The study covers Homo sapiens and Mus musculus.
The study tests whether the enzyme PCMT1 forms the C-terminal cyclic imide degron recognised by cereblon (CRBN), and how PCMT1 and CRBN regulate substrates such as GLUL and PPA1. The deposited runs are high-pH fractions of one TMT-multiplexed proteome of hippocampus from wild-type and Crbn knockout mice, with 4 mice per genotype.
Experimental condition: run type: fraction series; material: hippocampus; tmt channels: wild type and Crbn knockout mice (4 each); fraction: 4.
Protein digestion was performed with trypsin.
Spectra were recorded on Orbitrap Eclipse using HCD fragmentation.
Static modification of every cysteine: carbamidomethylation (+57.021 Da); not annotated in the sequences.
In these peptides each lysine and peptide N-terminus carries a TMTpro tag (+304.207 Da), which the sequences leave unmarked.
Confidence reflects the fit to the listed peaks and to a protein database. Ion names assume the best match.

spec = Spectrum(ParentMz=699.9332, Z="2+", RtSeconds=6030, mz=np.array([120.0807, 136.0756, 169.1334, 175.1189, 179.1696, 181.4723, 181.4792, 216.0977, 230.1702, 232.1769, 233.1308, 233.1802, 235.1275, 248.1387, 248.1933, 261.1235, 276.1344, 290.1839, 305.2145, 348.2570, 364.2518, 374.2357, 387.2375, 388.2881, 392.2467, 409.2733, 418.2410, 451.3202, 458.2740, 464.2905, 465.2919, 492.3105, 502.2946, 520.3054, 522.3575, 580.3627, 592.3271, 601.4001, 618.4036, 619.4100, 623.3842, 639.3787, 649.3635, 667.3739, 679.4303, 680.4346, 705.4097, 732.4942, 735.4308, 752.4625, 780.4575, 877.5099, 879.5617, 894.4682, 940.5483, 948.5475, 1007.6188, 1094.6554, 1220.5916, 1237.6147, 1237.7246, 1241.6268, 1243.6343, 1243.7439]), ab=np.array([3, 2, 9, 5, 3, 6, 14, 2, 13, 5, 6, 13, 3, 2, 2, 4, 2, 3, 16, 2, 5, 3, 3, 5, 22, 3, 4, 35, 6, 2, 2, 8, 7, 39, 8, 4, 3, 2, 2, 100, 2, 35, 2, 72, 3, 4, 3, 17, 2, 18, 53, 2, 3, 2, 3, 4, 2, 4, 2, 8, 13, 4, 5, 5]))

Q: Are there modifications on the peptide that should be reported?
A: No reportable modification.

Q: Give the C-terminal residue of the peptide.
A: K, that is, lysine.

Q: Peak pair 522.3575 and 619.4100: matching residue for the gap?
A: For a gap of 97.0525, the match is proline (P), with residue mass 97.0528.

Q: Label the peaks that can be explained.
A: 451.3202 is y1, 522.3575 is y2, 619.4100 is y3, 732.4942 is y4, 879.5617 is y5, 1007.6188 is y6, 392.2467 is b1, 520.3054 is b2, 667.3739 is b3, 780.4575 is b4, 877.5099 is b5, 948.5475 is b6, 601.4001 is y3-H2O, 502.2946 is b2-H2O, 649.3635 is b3-H2O, 364.2518 is a1, 492.3105 is a2, 639.3787 is a3, 752.4625 is a4, 248.1387 is int QF-CO, 276.1344 is int QF, 120.0807 is Imm-F, 305.2145 is whole tag

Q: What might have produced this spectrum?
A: SQFLPAK, secure